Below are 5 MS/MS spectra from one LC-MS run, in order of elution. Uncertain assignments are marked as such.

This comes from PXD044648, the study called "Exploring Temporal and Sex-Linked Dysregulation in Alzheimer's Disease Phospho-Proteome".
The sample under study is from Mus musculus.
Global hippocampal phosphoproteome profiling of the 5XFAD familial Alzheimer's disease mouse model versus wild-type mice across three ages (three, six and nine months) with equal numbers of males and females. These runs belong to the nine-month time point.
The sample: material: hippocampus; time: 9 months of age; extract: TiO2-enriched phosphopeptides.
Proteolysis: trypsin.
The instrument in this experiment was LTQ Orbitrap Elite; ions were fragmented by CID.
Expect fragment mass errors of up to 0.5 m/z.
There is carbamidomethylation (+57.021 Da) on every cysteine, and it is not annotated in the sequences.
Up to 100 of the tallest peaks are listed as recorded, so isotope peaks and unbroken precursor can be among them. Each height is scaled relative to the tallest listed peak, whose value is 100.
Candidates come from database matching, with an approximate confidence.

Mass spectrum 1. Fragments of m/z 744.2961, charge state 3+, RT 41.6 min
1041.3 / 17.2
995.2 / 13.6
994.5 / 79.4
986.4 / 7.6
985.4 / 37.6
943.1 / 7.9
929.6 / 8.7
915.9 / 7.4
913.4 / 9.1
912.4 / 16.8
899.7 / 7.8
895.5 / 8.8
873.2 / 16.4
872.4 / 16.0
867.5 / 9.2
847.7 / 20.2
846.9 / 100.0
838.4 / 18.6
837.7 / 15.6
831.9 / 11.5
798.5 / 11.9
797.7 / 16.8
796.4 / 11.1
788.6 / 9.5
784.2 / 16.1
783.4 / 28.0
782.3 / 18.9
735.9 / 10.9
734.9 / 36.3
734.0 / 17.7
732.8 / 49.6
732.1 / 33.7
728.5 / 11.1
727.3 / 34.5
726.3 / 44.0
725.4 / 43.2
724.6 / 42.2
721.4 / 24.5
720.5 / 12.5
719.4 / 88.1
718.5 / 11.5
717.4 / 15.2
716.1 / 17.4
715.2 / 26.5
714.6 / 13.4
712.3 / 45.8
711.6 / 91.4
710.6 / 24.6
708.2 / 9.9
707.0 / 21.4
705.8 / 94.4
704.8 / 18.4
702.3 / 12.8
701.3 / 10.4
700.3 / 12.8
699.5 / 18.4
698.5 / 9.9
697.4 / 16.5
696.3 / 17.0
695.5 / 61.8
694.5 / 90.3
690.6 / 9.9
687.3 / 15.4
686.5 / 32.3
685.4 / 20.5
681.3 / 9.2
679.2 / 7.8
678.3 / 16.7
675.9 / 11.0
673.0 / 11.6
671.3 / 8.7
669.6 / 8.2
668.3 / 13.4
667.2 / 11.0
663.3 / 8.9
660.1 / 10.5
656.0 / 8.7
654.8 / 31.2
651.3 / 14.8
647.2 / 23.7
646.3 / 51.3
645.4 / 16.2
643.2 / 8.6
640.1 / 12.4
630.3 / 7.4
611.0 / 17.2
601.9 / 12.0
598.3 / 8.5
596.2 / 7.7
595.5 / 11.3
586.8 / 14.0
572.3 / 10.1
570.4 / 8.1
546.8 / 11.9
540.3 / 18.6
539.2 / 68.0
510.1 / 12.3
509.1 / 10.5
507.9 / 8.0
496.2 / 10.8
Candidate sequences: {"DGAHSGDPNS(+79.97)ATEEDEPPTPK": 0.65, "DGAHSGDPNSAT(+79.97)EEDEPPTPK": 0.25, "DGAHS(+79.97)GDPNSATEEDEPPTPK": 0.10}
Localization is not certain.
Peak identities under the best match:
| m/z | ion |
|---|---|
| 539.2 | y(5) |
| 540.3 | y(5) isotope |
| 640.1 | b(7) |
| 668.3 | y(6) |
| 711.6 | parent-H3PO4+++ |
| 724.6 | b(14)++ |
| 782.3 | b(15)++ |
| 783.4 | y(7) |
| 796.4 | y(14)++ |
| 846.9 | b(16)++ |
| 912.4 | y(8) |
| 913.4 | y(8) isotope |
| 994.5 | y(18)++ or b(19)++ |

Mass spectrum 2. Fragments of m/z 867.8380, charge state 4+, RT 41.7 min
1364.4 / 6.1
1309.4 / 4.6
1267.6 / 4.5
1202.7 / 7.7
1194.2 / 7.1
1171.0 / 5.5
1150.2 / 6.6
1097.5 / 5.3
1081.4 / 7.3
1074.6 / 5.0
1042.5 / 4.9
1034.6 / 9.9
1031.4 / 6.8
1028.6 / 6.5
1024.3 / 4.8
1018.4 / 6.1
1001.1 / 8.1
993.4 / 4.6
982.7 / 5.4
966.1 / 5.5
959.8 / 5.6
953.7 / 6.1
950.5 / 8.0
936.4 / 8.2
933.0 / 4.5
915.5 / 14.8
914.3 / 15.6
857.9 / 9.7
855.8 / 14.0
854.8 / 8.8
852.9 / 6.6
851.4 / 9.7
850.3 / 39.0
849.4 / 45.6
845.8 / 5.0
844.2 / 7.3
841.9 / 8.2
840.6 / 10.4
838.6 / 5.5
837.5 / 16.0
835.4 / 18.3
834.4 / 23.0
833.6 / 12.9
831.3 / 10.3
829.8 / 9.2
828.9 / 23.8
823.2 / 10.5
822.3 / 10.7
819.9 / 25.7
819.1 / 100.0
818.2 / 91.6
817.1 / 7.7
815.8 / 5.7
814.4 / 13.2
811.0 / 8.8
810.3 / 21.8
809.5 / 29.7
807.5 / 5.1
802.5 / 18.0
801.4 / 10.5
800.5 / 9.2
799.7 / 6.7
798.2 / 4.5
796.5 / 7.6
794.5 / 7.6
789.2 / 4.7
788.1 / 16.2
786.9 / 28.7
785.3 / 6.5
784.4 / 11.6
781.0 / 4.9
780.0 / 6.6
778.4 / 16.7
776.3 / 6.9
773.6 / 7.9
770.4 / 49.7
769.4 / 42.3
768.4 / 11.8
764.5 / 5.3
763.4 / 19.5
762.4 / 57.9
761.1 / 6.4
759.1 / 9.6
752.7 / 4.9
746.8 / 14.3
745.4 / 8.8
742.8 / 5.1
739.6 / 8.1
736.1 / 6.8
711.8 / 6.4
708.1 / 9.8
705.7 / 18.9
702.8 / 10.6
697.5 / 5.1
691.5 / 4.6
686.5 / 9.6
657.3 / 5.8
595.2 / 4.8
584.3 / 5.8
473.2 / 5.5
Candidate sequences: {"(-17.03)-QQECQQESQQECQQESQQESQQESQQGSS": 0.60}
Peak identities:
| m/z | ion |
|---|---|
| 657.3 | b(5) |
| 914.3 | b(7) |

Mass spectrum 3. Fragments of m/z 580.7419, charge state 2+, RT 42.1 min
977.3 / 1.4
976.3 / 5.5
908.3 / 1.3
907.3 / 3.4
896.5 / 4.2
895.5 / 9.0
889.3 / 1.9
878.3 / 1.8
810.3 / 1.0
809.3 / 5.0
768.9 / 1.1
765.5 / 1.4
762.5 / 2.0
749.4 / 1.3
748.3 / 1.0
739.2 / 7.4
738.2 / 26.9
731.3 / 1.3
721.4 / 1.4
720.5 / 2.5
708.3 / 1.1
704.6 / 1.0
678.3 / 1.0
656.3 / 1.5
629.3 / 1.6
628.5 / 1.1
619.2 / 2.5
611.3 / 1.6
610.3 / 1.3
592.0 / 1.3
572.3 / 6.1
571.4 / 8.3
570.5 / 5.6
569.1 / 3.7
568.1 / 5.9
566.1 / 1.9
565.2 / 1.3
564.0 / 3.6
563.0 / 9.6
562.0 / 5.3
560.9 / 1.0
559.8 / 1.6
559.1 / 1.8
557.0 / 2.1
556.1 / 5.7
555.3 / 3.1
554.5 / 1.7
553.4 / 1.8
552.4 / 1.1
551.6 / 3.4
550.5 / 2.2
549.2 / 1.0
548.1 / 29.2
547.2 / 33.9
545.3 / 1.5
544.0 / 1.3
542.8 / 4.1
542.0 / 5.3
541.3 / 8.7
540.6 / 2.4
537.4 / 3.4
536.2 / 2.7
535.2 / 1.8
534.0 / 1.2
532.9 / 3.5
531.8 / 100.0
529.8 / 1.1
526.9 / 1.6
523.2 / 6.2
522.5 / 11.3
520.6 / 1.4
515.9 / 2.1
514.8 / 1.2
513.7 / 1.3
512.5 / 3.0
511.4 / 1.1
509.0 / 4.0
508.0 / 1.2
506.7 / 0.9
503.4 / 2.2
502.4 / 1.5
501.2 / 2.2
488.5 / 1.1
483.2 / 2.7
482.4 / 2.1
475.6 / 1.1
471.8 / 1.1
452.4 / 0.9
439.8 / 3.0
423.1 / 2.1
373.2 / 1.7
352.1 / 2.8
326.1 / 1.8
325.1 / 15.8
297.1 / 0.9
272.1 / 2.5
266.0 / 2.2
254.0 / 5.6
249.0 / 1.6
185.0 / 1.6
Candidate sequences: {"AIS(+79.97)APTS(+79.97)PTR": 0.70, "AIS(+79.97)APTSPT(+79.97)R": 0.25}
Localization is not certain.
Peak identities under the best match:
| m/z | ion |
|---|---|
| 254.0 | b(3)-H3PO4 |
| 325.1 | b(4)-H3PO4 |
| 352.1 | b(3) |
| 423.1 | b(4) |
| 531.8 | parent-H3PO4++ |
| 571.4 | parent-H2O++ |
| 738.2 | y(6) |
| 739.2 | y(6) isotope |
| 809.3 | y(7) |
| 810.3 | y(7) isotope |
| 976.3 | y(8) |
| 977.3 | y(8) isotope |

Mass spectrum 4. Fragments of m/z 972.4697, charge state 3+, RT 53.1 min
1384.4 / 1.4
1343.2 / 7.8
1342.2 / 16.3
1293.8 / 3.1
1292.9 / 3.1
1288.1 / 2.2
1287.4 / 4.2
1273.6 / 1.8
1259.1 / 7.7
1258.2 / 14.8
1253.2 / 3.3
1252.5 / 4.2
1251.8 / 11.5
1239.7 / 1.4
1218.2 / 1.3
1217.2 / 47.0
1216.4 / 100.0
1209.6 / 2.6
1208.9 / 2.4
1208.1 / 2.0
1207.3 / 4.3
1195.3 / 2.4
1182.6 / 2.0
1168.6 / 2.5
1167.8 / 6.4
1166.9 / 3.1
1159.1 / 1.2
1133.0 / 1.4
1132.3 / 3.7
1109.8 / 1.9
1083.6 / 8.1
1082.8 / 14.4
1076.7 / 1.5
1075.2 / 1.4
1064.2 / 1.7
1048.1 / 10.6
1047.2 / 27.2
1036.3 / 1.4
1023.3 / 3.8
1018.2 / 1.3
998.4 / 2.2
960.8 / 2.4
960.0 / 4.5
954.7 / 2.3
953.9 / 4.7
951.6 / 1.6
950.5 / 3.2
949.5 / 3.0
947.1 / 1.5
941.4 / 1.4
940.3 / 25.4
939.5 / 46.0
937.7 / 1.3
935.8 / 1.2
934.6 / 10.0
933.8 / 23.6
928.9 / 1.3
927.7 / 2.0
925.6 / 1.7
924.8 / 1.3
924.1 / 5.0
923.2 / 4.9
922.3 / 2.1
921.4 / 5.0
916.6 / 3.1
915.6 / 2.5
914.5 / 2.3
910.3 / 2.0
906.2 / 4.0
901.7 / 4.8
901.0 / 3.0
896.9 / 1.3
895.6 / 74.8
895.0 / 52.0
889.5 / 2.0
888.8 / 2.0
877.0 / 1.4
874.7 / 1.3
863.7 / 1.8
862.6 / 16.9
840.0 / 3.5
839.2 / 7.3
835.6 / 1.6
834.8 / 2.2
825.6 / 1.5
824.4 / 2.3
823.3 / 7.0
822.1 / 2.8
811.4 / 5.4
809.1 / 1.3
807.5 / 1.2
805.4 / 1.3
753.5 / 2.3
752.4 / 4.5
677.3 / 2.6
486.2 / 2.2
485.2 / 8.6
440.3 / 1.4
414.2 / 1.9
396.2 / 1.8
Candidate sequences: {"AEAAAAPAVAPGPAQPGHVSPTPATTS(+79.97)PGEK": 0.50, "AEAAAAPAVAPGPAQPGHVS(+79.97)PTPATTSPGEK": 0.30, "AEAAAAPAVAPGPAQPGHVSPTPATT(+79.97)SPGEK": 0.05}
Localization is not certain.
Peak identities under the best match:
| m/z | ion |
|---|---|
| 485.2 | b(6) |
| 486.2 | b(6) isotope |
| 752.4 | b(9) |
| 753.5 | b(9) isotope |
| 822.1 | y(16)++ |
| 823.3 | b(10) |
| 824.4 | b(10) isotope |
| 939.5 | parent-H3PO4+++ |
| 1047.2 | y(21)++ |
| 1082.8 | y(22)++ |
| 1132.3 | y(23)++ |
| 1216.4 | y(25)++ |
| 1251.8 | y(26)++ |
| 1252.5 | y(12) |
| 1287.4 | y(27)++ |

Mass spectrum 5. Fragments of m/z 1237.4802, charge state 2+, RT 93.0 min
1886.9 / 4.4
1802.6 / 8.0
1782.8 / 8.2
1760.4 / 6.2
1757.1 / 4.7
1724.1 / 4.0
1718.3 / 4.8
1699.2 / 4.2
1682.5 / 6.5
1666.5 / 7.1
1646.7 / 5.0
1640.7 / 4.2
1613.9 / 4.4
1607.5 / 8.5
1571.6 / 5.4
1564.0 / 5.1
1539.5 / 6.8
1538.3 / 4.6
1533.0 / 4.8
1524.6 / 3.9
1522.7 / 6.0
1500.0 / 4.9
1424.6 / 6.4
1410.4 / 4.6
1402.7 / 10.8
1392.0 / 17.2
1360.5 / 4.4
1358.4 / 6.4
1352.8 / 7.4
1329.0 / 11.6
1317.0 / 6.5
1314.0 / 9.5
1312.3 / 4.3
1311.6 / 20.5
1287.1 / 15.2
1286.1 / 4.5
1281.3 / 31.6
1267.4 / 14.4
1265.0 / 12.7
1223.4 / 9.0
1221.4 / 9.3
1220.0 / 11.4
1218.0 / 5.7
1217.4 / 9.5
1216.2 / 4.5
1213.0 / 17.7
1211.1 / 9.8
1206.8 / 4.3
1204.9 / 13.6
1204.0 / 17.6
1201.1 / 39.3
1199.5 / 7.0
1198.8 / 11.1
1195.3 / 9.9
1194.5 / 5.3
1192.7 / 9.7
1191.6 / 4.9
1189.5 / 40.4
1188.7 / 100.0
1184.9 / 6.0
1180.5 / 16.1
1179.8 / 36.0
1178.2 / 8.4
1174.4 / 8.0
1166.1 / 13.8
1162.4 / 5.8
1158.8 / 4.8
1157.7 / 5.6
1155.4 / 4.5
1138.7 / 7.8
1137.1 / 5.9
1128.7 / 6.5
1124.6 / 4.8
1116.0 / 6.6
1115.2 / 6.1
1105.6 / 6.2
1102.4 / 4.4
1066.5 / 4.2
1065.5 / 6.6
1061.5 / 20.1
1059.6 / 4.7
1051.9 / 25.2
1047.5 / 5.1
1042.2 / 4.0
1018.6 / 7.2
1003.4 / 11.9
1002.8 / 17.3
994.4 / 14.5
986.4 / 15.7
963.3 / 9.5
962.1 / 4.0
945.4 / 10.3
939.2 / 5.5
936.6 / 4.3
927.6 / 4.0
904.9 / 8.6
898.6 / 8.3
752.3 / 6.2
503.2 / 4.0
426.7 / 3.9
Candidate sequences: {"AS(+79.97)GDDS(+79.97)PIFEDDESPLYSLEK": 0.85}
Theoretical neutral mass: 2472.9499 Da
Mass error: -1.6 ppm
Share of listed intensity explained: 19%
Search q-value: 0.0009
Peak identities:
| m/z | ion |
|---|---|
| 752.3 | y(6) |
| 936.6 | y(8) |
| 1047.5 | y(9)-H2O |
| 1065.5 | y(9) |
| 1066.5 | y(9) isotope |
| 1180.5 | y(10) |
| 1188.7 | parent-H3PO4++ |
| 1311.6 | b(12)-H3PO4 |
| 1424.6 | y(12) |
| 1538.3 | b(13) |
| 1571.6 | y(13) |
| 1607.5 | b(14)-H2O |